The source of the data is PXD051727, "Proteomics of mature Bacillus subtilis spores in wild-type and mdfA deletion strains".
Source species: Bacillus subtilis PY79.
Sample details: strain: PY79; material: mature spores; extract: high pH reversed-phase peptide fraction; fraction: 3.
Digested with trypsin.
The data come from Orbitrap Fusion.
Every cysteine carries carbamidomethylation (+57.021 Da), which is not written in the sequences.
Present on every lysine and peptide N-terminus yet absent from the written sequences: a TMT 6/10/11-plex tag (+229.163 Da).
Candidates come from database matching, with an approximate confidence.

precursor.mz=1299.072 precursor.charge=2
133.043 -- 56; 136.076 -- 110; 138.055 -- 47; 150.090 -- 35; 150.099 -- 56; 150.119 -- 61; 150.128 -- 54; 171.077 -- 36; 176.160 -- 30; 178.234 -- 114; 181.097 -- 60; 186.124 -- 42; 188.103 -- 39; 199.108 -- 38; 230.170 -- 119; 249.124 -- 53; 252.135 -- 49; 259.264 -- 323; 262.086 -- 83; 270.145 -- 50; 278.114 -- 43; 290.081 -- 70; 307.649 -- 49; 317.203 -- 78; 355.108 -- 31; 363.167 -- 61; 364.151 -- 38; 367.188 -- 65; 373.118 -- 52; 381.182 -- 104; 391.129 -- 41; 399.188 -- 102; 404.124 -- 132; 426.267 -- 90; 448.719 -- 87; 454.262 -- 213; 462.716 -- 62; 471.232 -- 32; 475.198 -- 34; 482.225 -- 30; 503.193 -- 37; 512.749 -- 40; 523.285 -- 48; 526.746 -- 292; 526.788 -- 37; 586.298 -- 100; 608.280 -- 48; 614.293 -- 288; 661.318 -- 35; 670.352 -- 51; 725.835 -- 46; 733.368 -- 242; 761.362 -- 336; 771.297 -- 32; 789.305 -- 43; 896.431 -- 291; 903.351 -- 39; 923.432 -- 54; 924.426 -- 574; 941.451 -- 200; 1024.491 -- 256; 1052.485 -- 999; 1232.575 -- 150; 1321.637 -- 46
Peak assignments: y_3 +NTF 381.18, b_1 +S 317.20, b_2 +H 454.26, b_3 +C 614.29, b_4 +F 761.36, b_5 +Y 924.43, b_6 +Q 1052.49, b_9^2 +PTA 661.32, b_10^2 +E 725.84, y_2-18 249.12, y_3-18 363.17, y_3-17 364.15, b_8-18 1232.58, a_2 426.27, a_3 586.30, a_4 733.37, a_5 896.43, a_6 1024.49, internal PT-18 181.10, internal PT 199.11, internal PTA-18 252.14, internal TC 262.09, internal PTA 270.15, internal YN 278.11, internal CE 290.08, internal ETC-18 373.12, internal ETC 391.13, internal PTAE 399.19, internal CEN 404.12, internal CENV 503.19, imm C(cam) 133.04, imm Y 136.08, intact tag 230.17
ID: SHCFYQPTAETCENVYNTF (confidence 0.99)
PTMs: only the fixed ones
Molecular formula: C111[13C]4H162N27[15N]O37S2
Intensity explained: 70%
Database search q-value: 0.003
Species: Bacillus subtilis
Measured neutral mass: 2596.129 Da